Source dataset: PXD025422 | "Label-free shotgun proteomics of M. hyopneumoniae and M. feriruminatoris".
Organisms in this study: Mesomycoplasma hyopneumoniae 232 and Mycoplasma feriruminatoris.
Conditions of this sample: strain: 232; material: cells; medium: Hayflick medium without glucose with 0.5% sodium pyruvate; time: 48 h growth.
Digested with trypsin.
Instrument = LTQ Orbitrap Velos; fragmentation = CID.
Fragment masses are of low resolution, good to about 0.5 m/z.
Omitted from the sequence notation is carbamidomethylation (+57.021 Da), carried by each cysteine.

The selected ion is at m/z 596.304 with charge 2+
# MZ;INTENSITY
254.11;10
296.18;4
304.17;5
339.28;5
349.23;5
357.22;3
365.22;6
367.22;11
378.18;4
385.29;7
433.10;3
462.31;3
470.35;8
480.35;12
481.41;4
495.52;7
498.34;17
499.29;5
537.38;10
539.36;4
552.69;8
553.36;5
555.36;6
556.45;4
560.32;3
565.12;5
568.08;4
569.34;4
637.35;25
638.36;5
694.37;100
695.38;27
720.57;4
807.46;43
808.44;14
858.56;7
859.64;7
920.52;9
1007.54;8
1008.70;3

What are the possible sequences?
SPSLLGGFEER
Posterior probability: 0.99

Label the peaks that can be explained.
y6 694.37
y7 807.46
y6 iso1 695.38
y5 637.35
b5 498.34
y7 iso1 808.44
b5-18 480.35
b4-18 367.22
b3-18 254.11
b6-18 537.38
y8 920.52
y9 1007.54
a5 470.35
b4 385.29
b6 555.36
y2 304.17
b5 iso1 499.29
y5 iso1 638.36
b5-18 iso1 481.41
y9 iso1 1008.70
y3 433.10
a4 357.22

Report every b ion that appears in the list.
b4, b5 and b6.

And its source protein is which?
Chromosomal replication initiator protein DnaA (dnaA, Q602E9, Mesomycoplasma hyopneumoniae), residues 252 to 262.

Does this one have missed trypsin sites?
No, none.